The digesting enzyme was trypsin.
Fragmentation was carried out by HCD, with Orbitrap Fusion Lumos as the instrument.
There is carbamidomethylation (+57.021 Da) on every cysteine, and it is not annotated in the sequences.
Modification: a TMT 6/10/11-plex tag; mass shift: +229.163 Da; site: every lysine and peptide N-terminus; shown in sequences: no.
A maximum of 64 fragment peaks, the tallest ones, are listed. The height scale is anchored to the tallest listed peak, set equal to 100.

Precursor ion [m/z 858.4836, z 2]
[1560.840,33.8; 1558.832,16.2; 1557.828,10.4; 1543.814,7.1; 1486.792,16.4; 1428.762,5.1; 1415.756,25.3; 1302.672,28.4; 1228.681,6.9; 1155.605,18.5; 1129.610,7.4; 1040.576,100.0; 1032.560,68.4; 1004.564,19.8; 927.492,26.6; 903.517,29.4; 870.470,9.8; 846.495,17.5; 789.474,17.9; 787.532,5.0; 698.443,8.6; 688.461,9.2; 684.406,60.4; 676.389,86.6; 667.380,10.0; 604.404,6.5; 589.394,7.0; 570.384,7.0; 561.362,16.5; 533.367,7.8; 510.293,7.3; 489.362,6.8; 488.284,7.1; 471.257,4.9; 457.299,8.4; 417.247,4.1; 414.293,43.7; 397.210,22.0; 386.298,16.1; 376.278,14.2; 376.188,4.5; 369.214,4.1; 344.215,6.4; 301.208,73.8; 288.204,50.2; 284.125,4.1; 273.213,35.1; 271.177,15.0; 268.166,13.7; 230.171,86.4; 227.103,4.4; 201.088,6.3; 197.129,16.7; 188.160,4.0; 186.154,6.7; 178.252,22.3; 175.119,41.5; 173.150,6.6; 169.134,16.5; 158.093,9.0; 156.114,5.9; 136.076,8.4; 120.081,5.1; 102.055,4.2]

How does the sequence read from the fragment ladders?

The precursor, m/z 858.4836 with charge state 2+, has neutral mass 1714.953 Da.

y ions: C-terminus first, starting mass water plus a proton (19.018):
y1 175.119: +156.101 = R
y2 288.204: +113.085 = L/I
y3 417.247: +129.043 = E
y4 488.284: +71.037 = A
y6 684.406: +196.122 = possibly P + V
y 870.470: +186.064 = possibly W, or A + D, or E + G
y 927.492: +57.022 = G
y 1040.576: +113.084 = L/I
y 1155.605: +115.029 = D
y 1302.672: +147.067 = F
y 1415.756: +113.084 = L/I
From the last y ion to the whole peptide (MH+): 300.20 = A with the terminal +229.16

The b series is read from the N-terminus and starts from a proton (1.007):
b1 301.208: +300.201 = A with the terminal +229.16
b2 414.293: +113.085 = L/I
b3 561.362: +147.069 = F
b4 676.389: +115.027 = D
b5 789.474: +113.085 = L/I
b6 846.495: +57.021 = G
b7 903.517: +57.022 = G
b8 1032.560: +129.043 = E
b9 1129.610: +97.050 = P
b10 1228.681: +99.071 = V
b12 1428.762: +200.081 = possibly A + E
Last b -> MH+ - H2O (whole peptide): 269.19 = possibly L/I + R

Matched to ALFDLGGEPVAEIR, 1714.946 Da calc. The masses do not tell L from I, so that choice is not read from the ladders.

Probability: 0.99
Fragment ions:
1040.576,y10
676.389,b4
230.171,tag ion
301.208,b1
1032.560,b8
684.406,y6
288.204,y2
414.293,b2
175.119,y1
273.213,a1
903.517,b7
1302.672,y12
927.492,y9
1415.756,y13
397.210,int. EPVA
1004.564,a8
1155.605,y11
789.474,b5
846.495,b6
197.129,int. PV
169.134,int. PV-CO
561.362,b3
386.298,a2
271.177,y2-NH3
268.166,int. PVA
667.380,y6-NH3
870.470,y8
158.093,y1-NH3
533.367,a3
1129.610,b9
510.293,int. PVAEI
488.284,y4
1228.681,b10
201.088,int. AE
1428.762,b12
120.081,imm. F
471.257,y4-NH3
376.188,int. LFD
227.103,int. EP
102.055,imm. E
417.247,y3
284.125,int. GEP